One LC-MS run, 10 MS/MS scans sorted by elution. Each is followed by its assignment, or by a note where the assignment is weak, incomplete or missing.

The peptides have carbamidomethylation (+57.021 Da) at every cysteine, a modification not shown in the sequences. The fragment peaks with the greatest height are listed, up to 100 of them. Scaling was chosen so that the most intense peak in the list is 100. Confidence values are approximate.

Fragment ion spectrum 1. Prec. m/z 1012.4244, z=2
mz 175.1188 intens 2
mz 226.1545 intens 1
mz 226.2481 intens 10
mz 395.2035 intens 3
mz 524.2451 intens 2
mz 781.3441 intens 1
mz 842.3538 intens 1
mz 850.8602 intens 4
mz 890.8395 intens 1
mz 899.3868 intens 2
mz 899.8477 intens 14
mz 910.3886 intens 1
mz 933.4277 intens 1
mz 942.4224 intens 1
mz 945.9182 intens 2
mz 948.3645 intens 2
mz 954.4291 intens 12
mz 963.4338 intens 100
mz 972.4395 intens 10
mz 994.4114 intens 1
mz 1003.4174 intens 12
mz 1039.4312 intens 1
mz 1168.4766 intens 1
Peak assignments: 175.1188 y1 | 226.1545 b2 | 395.2035 y3 | 524.2451 y4 | 781.3441 y6 | 850.8602 y14-H3PO4++ | 890.8395 y14-H2O++ | 899.3868 y15-H3PO4++ | 899.8477 y14++ | 910.3886 y7 | 963.4338 precursor-H3PO4++ | 1003.4174 precursor-H2O++ | 1039.4312 y8 | 1168.4766 y9
Call: KPSYGRS(ph)EEEQEEGYR - possible, 55%; KPS(ph)YGRSEEEQEEGYR - possible, 45%
The doubt is over which residue is modified.
Protein: Uncharacterized protein At5g39570 (At5g39570, Q9FKA5) | Taxon: Arabidopsis thaliana

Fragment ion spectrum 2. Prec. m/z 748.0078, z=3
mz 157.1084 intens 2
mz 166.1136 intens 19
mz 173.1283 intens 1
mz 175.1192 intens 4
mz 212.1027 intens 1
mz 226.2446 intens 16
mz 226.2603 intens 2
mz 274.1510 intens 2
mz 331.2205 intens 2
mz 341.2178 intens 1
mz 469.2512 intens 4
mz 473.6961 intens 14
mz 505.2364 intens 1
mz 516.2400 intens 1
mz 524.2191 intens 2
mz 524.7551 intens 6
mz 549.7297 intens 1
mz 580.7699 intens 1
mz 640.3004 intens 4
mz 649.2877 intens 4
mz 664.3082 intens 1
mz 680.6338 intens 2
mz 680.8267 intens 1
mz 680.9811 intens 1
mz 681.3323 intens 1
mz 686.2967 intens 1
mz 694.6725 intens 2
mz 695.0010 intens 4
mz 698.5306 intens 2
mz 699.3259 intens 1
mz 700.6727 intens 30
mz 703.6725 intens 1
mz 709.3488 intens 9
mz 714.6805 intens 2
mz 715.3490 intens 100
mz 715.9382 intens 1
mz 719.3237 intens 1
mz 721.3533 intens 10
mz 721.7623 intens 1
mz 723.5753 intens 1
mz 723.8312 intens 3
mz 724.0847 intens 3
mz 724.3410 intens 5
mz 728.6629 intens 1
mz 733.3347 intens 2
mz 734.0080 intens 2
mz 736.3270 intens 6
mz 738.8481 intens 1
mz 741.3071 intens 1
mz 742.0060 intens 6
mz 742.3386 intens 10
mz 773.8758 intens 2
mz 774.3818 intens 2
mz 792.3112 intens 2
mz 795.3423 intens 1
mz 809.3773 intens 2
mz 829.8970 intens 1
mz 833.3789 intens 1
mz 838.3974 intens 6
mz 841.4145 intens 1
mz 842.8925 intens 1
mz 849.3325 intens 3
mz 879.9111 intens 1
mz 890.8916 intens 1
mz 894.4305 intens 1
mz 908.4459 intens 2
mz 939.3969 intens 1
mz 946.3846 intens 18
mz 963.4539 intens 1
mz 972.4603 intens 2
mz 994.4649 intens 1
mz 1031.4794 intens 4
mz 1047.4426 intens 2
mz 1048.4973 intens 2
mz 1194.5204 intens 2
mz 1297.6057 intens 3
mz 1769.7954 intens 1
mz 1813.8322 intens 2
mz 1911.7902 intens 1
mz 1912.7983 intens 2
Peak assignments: 157.1084 y1-H2O | 166.1136 y2++ | 175.1192 y1 | 274.1510 y4++ | 331.2205 y2 | 469.2512 b4-H3PO4 | 516.2400 y9-NH3++ | 524.7551 y9++ | 680.8267 y13++ | 681.3323 y13++ 13C | 715.3490 precursor-H3PO4+++ | 724.3410 y14++ | 742.0060 precursor-H2O+++ | 742.3386 precursor-NH3+++ | 773.8758 y15++ | 774.3818 y15++ 13C | 795.3423 b6 | 833.3789 y7-NH3 | 838.3974 y16++ | 841.4145 b8-H3PO4 | 879.9111 y17-H3PO4++ | 939.3969 b8 | 994.4649 y19-H3PO4++ | 1031.4794 y9-NH3 | 1048.4973 y9 | 1194.5204 b11 | 1813.8322 b18-H3PO4 | 1911.7902 b18 | 1912.7983 b18 13C
Call: RQTT(ph)EVSGPSAPTSSETDRR - probable, 85%; RQT(ph)TEVSGPSAPTSSETDRR - unlikely, 10%
The doubt is over which residue is modified.
Molecular formula: C85H145N30O39P | Calculated monoisotopic mass: 2241.0023 Da

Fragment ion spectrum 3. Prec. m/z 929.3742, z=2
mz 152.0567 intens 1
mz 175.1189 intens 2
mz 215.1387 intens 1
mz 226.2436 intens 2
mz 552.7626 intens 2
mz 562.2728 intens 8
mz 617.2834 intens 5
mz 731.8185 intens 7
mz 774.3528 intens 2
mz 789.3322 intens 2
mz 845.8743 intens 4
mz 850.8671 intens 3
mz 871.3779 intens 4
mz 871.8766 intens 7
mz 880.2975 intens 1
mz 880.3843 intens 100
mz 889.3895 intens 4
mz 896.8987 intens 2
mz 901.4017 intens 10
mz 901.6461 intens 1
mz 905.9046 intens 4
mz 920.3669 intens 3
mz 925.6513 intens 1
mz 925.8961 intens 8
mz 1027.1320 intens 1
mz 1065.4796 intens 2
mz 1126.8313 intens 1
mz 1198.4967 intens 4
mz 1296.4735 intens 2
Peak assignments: 175.1189 y1 | 552.7626 y9++ | 562.2728 y4 | 617.2834 y10++ | 731.8185 y12++ | 774.3528 y6 | 789.3322 y13++ | 845.8743 y14++ | 880.3843 precursor-H3PO4++ | 920.3669 precursor-H2O++ | 1198.4967 b11-H3PO4 | 1296.4735 b11
Call: S(ph)LDNDESSRPDWSNR - confident, 99%
Molecular formula: C71H109N24O33P | Calculated monoisotopic mass: 1856.7326 Da

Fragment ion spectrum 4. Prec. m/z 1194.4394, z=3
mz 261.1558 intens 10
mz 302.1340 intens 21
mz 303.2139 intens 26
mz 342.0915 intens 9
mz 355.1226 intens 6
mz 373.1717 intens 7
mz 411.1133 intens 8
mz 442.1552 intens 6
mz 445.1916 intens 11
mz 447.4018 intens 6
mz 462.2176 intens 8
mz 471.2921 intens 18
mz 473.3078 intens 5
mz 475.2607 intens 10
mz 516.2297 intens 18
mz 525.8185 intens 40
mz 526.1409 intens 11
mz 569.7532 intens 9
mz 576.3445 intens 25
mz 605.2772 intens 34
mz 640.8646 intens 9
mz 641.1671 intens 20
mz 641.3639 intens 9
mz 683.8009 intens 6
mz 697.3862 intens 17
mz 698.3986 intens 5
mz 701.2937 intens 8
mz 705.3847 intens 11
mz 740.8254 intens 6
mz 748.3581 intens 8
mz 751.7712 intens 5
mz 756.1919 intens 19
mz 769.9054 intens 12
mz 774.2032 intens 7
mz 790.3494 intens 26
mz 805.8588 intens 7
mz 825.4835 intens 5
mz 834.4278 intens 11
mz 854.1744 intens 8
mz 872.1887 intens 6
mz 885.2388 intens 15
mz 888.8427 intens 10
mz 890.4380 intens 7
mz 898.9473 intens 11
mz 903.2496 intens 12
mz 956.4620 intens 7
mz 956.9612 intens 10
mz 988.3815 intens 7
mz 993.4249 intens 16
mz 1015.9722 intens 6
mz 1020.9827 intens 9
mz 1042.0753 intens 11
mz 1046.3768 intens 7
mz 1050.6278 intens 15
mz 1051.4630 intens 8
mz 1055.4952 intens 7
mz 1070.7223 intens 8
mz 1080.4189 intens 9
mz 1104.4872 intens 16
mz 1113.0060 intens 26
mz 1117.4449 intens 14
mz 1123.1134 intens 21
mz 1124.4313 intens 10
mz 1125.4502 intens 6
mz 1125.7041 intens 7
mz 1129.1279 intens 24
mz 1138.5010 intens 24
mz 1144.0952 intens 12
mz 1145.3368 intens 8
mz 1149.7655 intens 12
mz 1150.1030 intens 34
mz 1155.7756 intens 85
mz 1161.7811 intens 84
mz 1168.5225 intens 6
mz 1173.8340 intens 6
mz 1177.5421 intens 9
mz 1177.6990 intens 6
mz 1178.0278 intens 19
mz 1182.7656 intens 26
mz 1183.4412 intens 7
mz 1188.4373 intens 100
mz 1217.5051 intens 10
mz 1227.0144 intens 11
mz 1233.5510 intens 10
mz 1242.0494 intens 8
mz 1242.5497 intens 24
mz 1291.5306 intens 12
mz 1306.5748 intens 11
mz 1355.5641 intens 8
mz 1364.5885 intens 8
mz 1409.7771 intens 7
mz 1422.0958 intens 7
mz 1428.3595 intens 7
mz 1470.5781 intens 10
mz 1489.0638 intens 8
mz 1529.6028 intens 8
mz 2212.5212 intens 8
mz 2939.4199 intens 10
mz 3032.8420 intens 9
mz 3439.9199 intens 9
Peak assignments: 303.2139 y2 | 355.1226 b3-H2O | 442.1552 b4-H3PO4 | 475.2607 y4 | 516.2297 int. EEEK | 569.7532 y11++ | 683.8009 y13++ | 740.8254 y14++ | 748.3581 y7 | 888.8427 y16++ | 988.3815 y18-NH3++ | 1051.4630 y10 | 1125.4502 y20++ | 1138.5010 y11 | 1161.7811 precursor-H3PO4+++ | 1188.4373 precursor-H2O+++
Call: ENES(ph)FEEEEEKETDS(ph)ENEVSSSEGSEGDKR - likely, 80%; ENES(ph)FEEEEEKET(ph)DSENEVSSSEGSEGDKR - unlikely, 10%
The doubt is over which residue is modified.
Protein: BAG family molecular chaperone regulator 8, chloroplastic (BAG1, Q9LIB3) | Taxon: Arabidopsis thaliana

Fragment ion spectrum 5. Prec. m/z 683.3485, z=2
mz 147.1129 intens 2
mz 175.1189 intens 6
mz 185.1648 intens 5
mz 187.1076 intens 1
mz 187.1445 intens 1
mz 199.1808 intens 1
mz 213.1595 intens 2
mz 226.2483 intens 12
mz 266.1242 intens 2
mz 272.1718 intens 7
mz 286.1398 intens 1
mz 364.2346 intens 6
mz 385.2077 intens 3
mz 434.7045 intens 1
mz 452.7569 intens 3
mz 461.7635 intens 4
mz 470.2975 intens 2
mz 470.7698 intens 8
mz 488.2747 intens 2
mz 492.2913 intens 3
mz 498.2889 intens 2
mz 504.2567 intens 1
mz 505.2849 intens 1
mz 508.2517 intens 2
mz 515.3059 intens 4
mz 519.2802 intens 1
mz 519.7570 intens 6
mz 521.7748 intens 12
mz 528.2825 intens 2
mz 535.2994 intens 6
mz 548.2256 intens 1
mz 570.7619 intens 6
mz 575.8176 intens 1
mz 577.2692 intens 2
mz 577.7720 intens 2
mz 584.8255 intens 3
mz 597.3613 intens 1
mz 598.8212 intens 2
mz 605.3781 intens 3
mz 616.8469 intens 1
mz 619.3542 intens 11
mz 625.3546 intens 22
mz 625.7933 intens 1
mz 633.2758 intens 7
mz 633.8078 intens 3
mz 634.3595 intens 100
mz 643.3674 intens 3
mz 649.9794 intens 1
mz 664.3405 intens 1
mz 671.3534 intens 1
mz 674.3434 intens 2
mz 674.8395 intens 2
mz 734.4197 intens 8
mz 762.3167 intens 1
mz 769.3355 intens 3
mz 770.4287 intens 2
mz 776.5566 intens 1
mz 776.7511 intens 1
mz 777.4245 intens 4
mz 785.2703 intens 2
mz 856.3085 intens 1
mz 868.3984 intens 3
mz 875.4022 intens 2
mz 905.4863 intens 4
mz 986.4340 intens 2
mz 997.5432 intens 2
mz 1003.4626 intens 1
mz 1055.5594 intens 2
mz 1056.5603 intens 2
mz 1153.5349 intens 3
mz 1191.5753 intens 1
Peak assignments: 175.1189 y1 | 185.1648 a2 | 187.1076 int. VS | 213.1595 b2 | 286.1398 int. LDG | 385.2077 b4 | 434.7045 y7++ | 470.2975 a5 | 470.7698 y9-H3PO4++ | 498.2889 b5 | 515.3059 y4 | 519.7570 y9++ | 528.2825 y10-H3PO4++ | 577.2692 y10++ | 577.7720 y10++ 13C | 584.8255 y11-H3PO4++ | 597.3613 b6 | 633.8078 y11++ | 634.3595 precursor-H3PO4++ | 671.3534 y6-H3PO4 | 674.3434 precursor-H2O++ | 674.8395 precursor-NH3++ | 769.3355 y6 | 770.4287 y7-H3PO4 | 868.3984 y7 | 1055.5594 y10-H3PO4 | 1056.5603 y10-H3PO4 13C | 1153.5349 y10 | 1191.5753 b11
Call: VLDGLVSS(ph)PSRR - likely, 75%; VLDGLVS(ph)SPSRR - unlikely, 15%
The doubt is over which residue is modified.

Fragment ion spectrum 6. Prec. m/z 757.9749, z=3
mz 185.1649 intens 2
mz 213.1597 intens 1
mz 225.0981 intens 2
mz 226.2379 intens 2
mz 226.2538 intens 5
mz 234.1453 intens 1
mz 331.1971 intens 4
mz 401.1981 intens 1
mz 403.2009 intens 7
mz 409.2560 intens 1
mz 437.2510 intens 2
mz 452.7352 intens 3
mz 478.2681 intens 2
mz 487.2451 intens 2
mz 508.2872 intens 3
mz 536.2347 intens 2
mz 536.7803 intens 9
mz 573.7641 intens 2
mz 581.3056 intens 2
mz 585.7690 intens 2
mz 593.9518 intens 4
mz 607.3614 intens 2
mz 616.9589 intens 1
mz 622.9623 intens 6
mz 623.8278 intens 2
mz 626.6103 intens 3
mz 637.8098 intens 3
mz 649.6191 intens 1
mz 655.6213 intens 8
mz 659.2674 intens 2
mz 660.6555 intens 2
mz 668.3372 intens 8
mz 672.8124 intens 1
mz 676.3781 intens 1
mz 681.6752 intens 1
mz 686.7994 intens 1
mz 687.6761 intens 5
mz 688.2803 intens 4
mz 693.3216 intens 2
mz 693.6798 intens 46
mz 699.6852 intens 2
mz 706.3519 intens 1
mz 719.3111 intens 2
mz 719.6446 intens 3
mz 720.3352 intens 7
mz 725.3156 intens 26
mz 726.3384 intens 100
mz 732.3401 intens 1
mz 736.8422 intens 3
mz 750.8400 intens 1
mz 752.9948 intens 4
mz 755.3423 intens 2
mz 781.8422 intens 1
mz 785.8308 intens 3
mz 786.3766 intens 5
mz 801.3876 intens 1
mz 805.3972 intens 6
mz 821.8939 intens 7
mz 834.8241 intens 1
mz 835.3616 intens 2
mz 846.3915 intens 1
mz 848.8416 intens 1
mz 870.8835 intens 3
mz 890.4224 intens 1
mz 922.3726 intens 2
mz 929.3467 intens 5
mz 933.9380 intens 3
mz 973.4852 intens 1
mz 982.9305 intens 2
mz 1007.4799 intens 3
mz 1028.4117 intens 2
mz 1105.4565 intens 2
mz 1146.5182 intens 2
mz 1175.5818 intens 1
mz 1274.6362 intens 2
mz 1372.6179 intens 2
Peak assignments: 234.1453 y2 | 331.1971 y3 | 401.1981 y7++ | 478.2681 y4 | 573.7641 y10-H3PO4++ | 725.3156 precursor-H3PO4+++ | 781.8422 y14-H3PO4++ | 801.3876 y7 | 848.8416 b16-H3PO4++ | 922.3726 b17-H3PO4++ | 929.3467 b9 | 1028.4117 b10 | 1146.5182 y10-H3PO4
Call: (pyro)-QGDAEKDSDVFS(ph)EGHEFPSK - probable, 90%
Molecular formula: C94H135N24O40P | Calculated monoisotopic mass: 2270.9005 Da

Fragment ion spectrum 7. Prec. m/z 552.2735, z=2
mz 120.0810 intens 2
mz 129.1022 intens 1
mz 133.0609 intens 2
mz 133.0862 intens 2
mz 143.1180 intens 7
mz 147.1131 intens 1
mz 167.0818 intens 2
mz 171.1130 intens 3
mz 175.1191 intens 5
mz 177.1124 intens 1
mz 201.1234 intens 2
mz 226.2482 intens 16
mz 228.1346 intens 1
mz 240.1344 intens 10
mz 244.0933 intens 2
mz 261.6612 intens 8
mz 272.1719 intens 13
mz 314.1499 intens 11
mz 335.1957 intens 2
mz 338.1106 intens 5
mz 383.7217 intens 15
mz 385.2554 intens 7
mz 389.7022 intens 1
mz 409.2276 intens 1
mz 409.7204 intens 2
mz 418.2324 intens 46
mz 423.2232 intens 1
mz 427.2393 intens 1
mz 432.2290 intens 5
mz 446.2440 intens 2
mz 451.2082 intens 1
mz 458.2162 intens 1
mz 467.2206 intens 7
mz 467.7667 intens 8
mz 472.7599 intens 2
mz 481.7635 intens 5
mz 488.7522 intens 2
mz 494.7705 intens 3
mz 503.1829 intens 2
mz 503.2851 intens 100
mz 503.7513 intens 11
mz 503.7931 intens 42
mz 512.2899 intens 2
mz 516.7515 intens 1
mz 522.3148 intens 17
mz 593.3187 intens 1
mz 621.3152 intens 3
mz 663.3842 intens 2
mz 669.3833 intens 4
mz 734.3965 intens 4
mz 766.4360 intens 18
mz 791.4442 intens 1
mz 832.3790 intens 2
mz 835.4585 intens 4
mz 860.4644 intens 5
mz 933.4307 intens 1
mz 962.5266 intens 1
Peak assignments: 120.0810 immonium F | 143.1180 a2 | 171.1130 b2 | 175.1191 y1 | 240.1344 b3-H3PO4 | 261.6612 y4++ | 272.1719 y2 | 335.1957 y5++ | 338.1106 b3 | 383.7217 y6++ | 385.2554 y3 | 418.2324 y7-H3PO4++ | 458.2162 y7-H2O++ | 467.2206 y7++ | 467.7667 y8-H3PO4++ | 503.2851 precursor-H3PO4++ | 516.7515 y8++ | 522.3148 y4 | 621.3152 b6-H3PO4 | 669.3833 y5 | 734.3965 b7-H3PO4 | 766.4360 y6 | 832.3790 b7 | 835.4585 y7-H3PO4 | 933.4307 y7
Call: AVS(ph)PFHLPR - confident, 99%
Molecular formula: C48H75N14O14P | Calculated monoisotopic mass: 1102.5325 Da

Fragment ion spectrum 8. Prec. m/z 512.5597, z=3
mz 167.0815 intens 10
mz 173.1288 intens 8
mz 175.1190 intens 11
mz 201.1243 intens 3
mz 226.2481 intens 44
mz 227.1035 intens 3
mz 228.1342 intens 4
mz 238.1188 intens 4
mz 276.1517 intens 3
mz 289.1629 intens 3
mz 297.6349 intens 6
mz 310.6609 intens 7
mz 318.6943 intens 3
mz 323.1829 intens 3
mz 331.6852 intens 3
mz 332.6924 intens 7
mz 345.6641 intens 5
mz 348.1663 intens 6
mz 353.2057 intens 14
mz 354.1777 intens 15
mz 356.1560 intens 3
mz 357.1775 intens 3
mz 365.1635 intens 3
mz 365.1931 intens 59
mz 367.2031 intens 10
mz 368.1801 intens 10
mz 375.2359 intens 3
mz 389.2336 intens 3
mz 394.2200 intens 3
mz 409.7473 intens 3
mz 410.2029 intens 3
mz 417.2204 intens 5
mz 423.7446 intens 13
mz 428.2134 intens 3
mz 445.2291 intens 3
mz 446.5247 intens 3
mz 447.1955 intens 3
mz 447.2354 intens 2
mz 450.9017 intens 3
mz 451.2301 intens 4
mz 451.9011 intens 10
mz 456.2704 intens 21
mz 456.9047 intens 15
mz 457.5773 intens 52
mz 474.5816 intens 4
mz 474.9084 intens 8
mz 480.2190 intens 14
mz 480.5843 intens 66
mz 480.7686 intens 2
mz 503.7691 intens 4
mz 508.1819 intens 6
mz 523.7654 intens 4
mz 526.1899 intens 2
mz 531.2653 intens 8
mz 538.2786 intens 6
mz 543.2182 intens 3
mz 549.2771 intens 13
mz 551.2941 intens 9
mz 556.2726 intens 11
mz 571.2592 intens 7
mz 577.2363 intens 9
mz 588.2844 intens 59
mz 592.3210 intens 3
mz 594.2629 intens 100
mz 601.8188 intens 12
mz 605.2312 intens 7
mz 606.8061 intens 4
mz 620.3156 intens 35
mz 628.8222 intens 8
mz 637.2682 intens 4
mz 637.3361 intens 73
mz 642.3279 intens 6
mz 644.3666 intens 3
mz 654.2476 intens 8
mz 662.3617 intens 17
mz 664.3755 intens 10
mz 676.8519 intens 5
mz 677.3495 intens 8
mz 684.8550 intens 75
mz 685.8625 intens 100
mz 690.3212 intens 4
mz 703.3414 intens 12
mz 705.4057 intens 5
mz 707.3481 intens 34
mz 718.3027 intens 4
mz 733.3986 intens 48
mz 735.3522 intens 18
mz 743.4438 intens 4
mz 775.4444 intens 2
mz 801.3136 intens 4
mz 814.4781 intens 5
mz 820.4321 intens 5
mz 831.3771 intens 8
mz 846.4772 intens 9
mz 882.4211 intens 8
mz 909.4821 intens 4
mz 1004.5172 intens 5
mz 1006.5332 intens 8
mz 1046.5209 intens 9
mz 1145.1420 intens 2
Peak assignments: 173.1288 a2 | 175.1190 y1 | 201.1243 b2 | 289.1629 y2 | 357.1775 b4-H3PO4 | 368.1801 y6++ | 417.2204 y3 | 428.2134 b5-H3PO4 | 508.1819 b5-H2O | 526.1899 b5 | 531.2653 y4 | 556.2726 b6-H3PO4 | 571.2592 y5-NH3 | 588.2844 y5 | 654.2476 b6 | 703.3414 b7-H3PO4 | 735.3522 y6 | 801.3136 b7 | 882.4211 y7
Call: SIS(ph)SAQFFGNQNR - possible, 45%; SISS(ph)AQFFGNQNR - unlikely, 30%; S(ph)ISSAQFFGNQNR - unlikely, 15%
The doubt is over which residue is modified.

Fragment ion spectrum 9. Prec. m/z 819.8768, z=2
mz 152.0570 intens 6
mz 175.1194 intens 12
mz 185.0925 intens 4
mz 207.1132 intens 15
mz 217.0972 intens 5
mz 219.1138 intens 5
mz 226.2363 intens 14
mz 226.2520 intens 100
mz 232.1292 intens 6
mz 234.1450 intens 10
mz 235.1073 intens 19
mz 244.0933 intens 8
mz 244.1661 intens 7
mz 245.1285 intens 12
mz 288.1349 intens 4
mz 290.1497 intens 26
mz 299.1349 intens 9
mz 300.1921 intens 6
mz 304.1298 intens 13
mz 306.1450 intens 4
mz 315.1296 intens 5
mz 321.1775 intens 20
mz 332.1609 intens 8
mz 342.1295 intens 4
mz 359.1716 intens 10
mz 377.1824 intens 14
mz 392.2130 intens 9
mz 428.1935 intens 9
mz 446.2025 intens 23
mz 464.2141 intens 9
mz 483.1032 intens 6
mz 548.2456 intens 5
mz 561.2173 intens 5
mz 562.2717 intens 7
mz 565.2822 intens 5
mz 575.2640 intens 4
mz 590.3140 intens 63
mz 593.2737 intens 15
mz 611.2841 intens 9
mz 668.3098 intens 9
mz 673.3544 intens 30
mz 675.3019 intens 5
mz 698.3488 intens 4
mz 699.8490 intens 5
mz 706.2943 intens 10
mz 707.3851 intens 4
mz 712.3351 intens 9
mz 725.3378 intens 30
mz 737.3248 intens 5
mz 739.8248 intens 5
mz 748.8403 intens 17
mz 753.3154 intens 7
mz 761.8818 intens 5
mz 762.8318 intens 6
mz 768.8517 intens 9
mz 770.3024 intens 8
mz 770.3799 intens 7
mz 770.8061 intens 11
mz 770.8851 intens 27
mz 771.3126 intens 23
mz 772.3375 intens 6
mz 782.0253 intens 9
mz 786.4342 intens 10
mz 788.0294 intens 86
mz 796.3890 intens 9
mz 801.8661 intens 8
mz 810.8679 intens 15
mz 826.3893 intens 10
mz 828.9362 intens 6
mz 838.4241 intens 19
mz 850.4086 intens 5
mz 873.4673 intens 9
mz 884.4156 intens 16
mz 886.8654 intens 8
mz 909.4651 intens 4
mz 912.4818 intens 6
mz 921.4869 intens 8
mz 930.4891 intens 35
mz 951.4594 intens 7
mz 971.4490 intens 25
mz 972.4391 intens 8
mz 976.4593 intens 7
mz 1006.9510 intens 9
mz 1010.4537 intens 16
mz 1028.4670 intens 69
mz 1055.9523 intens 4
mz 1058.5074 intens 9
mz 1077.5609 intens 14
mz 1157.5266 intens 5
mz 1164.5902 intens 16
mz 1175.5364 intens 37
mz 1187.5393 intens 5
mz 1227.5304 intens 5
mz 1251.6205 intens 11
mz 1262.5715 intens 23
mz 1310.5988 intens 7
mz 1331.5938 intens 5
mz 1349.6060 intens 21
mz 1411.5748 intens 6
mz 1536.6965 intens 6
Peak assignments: 207.1132 int. FS-CO | 217.0972 int. FS-H2O | 219.1138 int. AF | 234.1450 y2 | 235.1073 int. FS | 288.1349 int. AFS-H2O | 290.1497 b3 | 306.1450 int. AFS | 321.1775 y3 | 359.1716 b4-H2O | 377.1824 b4 | 392.2130 y4 | 446.2025 b5-H2O | 464.2141 b5 | 590.3140 y6 | 593.2737 b6-H2O | 611.2841 b6 | 668.3098 b7 | 673.3544 y7-H3PO4 | 675.3019 y13++ | 699.8490 y14-H3PO4++ | 737.3248 b8-H2O | 739.8248 y14-H2O++ | 748.8403 y14++ | 753.3154 y7-H2O | 770.8851 precursor-H3PO4++ | 786.4342 y8-H3PO4 | 810.8679 precursor-H2O++ | 850.4086 b9-H2O | 873.4673 y9-H3PO4 | 884.4156 y8 | 930.4891 y10-H3PO4 | 951.4594 b10-H3PO4 | 971.4490 y9 | 1010.4537 y10-H2O | 1028.4670 y10 | 1077.5609 y11-H3PO4 | 1157.5266 y11-H2O | 1164.5902 y12-H3PO4 | 1175.5364 y11 | 1251.6205 y13-H3PO4 | 1262.5715 y12 | 1331.5938 y13-H2O | 1349.6060 y13
Call: AAFSSFGSIT(ph)PTASSK - confident, 99%
Molecular formula: C69H108N17O27P | Calculated monoisotopic mass: 1637.7338 Da

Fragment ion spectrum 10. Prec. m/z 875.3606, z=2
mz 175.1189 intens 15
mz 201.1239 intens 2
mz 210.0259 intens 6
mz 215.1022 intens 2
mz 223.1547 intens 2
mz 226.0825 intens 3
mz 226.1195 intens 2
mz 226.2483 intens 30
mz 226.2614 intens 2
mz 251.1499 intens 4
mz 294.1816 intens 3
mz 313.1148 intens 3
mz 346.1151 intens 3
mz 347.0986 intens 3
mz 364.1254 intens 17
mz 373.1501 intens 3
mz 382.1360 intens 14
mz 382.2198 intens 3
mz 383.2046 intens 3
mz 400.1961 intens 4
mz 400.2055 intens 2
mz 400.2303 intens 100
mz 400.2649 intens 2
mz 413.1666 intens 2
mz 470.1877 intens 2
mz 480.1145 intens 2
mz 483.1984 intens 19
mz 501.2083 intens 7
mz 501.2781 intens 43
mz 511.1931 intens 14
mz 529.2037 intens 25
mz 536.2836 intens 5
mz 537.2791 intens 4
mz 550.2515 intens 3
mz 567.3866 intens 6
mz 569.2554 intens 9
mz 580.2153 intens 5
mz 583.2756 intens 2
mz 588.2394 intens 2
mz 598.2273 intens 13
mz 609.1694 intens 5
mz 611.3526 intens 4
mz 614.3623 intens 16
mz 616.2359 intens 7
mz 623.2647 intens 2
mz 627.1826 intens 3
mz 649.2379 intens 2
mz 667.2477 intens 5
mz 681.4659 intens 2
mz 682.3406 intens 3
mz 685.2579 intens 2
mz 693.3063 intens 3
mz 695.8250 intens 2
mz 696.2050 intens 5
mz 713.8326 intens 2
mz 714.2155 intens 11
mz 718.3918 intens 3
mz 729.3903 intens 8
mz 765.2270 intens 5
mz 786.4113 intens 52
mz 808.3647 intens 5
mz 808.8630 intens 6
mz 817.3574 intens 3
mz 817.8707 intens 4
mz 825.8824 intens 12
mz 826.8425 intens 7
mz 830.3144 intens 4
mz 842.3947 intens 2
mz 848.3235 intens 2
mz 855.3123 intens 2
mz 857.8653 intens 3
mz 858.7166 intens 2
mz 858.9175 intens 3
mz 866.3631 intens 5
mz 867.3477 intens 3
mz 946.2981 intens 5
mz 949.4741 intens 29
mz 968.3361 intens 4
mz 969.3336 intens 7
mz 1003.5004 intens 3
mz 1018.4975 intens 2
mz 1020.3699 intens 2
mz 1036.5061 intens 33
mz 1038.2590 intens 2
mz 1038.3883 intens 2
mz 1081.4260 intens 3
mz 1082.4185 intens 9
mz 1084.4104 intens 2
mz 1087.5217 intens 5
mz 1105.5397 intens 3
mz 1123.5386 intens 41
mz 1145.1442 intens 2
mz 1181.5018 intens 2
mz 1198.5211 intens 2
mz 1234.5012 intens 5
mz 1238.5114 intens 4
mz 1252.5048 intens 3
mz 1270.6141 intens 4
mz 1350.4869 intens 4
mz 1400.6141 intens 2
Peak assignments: 175.1189 y1 | 226.0825 b2 | 226.1195 int. PQ | 313.1148 b3 | 382.1360 b4-H3PO4 | 382.2198 y3-H2O | 383.2046 y3-NH3 | 400.2303 y3 | 480.1145 b4 | 501.2781 y4 | 529.2037 b5-H3PO4 | 609.1694 b5-H2O | 614.3623 y5 | 616.2359 b6-H3PO4 | 627.1826 b5 | 696.2050 b6-H2O | 713.8326 y13-H3PO4++ | 714.2155 b6 | 729.3903 y6 | 786.4113 y7 | 866.3631 precursor-H2O++ | 946.2981 b8-H2O | 949.4741 y8 | 1018.4975 y9-H2O | 1036.5061 y9 | 1038.3883 b10-H3PO4 | 1123.5386 y10 | 1252.5048 b12-H3PO4 | 1270.6141 y11 | 1350.4869 b12
Call: (pyro)-QNSS(ph)FSSYGDLTPQR - probable, 90%; (pyro)-QNS(ph)SFSSYGDLTPQR - unlikely, 5%
The doubt is over which residue is modified.
Molecular formula: C71H105N20O30P | Calculated monoisotopic mass: 1748.7043 Da

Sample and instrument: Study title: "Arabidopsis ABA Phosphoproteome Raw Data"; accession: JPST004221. Taxonomy: Arabidopsis thaliana. Sample details: strain: Col-0; genotype: wild type; material: root; treatment: abscisic acid (ABA); dose: 50 µM; time: 0 min; extract: phosphopeptide enrichment (HAMMOC). Proteolysis was carried out with trypsin. Instrument and fragmentation method: Q Exactive, HCD.